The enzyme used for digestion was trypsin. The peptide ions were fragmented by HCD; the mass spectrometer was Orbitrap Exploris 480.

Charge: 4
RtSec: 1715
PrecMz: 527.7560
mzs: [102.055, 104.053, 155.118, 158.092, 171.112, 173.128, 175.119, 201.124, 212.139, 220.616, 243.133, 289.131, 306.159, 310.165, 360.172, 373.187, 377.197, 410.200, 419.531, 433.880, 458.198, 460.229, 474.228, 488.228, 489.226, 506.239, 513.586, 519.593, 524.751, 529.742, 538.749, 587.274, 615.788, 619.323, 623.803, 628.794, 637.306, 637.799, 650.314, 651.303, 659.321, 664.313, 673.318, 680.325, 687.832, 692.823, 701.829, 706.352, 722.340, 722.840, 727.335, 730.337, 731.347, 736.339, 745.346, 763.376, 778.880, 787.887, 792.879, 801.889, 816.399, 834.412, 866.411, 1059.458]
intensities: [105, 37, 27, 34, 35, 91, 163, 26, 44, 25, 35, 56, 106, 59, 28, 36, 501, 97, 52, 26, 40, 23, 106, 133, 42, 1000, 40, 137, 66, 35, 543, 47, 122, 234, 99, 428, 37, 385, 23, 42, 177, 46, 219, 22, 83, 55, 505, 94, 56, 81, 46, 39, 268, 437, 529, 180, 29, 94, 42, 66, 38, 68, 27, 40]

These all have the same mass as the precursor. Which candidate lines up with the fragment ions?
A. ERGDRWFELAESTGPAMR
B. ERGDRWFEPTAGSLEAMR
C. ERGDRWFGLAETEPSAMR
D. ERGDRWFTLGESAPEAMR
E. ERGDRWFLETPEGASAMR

B

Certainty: very strong
What each peak is: a1 102.055, immonium M 104.053, y1-NH3 158.092, internal SL-CO 173.128, y1 175.119, internal SL 201.124, internal LE 243.133, y2-NH3 289.131, y2 306.159, y5++ 310.165, y3-NH3 360.172, y7-H2O++ 373.187, y3 377.197, b4 458.198, b7++ 474.228, y4-H2O 488.228, y4 506.239, b8-H2O++ 529.742, b8++ 538.749, b9++ 587.274, y5 619.323, b10-H2O++ 628.794, b10++ 637.799, b11-H2O++ 664.313, b11++ 673.318, b12-H2O++ 692.823, b12++ 701.829, y6 706.352, b13-H2O++ 736.339, b13++ 745.346, y7 763.376, b14-H2O++ 792.879, b14++ 801.889, y8-H2O 816.399, y8 834.412, b15++ 866.411, b8-NH3 1059.458